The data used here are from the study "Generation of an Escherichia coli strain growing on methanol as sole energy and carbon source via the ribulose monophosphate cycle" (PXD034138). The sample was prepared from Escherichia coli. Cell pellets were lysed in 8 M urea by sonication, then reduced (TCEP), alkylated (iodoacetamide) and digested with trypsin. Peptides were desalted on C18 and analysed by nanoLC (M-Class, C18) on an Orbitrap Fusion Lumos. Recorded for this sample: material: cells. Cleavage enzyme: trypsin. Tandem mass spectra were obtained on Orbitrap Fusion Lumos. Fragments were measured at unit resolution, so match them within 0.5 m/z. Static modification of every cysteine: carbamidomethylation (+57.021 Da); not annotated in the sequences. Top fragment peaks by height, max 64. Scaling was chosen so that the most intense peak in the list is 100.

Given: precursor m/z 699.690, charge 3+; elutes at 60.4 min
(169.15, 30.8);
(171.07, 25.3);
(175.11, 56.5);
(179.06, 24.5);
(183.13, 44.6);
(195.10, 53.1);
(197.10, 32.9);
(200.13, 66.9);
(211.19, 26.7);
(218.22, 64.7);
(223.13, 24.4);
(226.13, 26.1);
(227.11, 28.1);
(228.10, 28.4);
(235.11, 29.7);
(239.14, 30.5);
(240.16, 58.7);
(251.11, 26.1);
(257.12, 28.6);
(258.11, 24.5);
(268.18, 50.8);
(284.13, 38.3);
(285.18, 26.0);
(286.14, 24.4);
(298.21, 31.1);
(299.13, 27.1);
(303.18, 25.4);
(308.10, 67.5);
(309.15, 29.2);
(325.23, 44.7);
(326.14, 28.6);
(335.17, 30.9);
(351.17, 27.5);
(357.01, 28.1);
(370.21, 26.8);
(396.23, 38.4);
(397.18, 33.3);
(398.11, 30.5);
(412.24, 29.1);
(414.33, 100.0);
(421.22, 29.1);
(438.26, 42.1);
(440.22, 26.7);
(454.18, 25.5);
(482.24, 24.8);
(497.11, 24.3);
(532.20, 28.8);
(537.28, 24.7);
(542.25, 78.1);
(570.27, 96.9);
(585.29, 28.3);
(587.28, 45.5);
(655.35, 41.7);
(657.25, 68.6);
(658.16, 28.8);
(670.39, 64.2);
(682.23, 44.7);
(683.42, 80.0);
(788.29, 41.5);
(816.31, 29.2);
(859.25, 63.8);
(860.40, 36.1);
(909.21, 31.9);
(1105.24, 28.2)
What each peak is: 414.33 = y_4 | 542.25 = y_5 | 657.25 = b_5 | 200.13 = y_2-H2O | 218.22 = y_2 | 670.39 = y_6 | 859.25 = b_7 | 655.35 = y_12++ | 788.29 = b_6 | 396.23 = y_4-H2O | 860.40 = b_7 M+1 | 335.17 = b_2 | 658.16 = b_5 M+1 | 179.06 = a_1
ID: (+43.01)-YQQHGMAPLTQEQKPVAK
Assignment confidence: probable
Competing matches: none in contention
Modifications: carbamylation on the N-terminus
Monoisotopic mass: 2096.0473 Da
Share of listed intensity explained: 30%
Bond coverage: 8 of 17
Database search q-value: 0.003
Protein: Cell division protein FtsZ (ftsZ, P0A9A8)
Location: 339-356